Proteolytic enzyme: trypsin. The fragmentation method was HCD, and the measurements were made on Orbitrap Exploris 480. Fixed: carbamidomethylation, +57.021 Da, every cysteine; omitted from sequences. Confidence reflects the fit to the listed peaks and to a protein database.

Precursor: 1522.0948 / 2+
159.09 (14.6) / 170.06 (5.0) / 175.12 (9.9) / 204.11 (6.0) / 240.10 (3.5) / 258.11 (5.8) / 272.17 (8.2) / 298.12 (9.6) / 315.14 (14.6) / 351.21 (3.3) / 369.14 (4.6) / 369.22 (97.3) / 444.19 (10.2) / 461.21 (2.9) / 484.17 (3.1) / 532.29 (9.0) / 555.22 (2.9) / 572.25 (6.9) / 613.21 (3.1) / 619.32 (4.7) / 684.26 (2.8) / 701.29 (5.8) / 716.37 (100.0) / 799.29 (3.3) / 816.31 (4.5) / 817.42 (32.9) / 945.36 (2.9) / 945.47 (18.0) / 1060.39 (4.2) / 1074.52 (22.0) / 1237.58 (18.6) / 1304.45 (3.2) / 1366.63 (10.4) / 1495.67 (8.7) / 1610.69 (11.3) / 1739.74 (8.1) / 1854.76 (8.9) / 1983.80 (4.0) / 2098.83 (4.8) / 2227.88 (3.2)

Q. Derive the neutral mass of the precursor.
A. Neutral mass = 2 × (m/z − 1.00728) = 3042.175 Da.

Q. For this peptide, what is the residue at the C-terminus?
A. R, that is, arginine.

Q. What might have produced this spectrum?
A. WQEQEDEDEDEDEEYEQTPSYPPR (prob. 99%)

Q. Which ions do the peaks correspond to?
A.
m/z 716.37: y6
m/z 369.22: y3
m/z 817.42: y7
m/z 1074.52: y9
m/z 1237.58: y10
m/z 945.47: y8
m/z 159.09: imm. W
m/z 315.14: b2
m/z 1610.69: y13
m/z 1366.63: y11
m/z 444.19: b3
m/z 175.12: y1
m/z 298.12: b2-NH3
m/z 532.29: y4
m/z 1854.76: y15
m/z 1495.67: y12
m/z 272.17: y2
m/z 1739.74: y14
m/z 572.25: b4
m/z 701.29: b5
m/z 258.11: internal QE
m/z 2098.83: y17
m/z 619.32: y5
m/z 816.31: b6
m/z 1060.39: b8
m/z 1983.80: y16
m/z 240.10: internal QE-H2O
m/z 799.29: b6-NH3
m/z 351.21: y3-H2O
m/z 1304.45: b10
m/z 2227.88: y18
m/z 945.36: b7
m/z 555.22: b4-NH3
m/z 684.26: b5-NH3

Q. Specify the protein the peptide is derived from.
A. Cupin type-1 domain-containing protein (GLYMA_13G123500, A0A0R0GMV1, Glycine max), residues 275 to 298.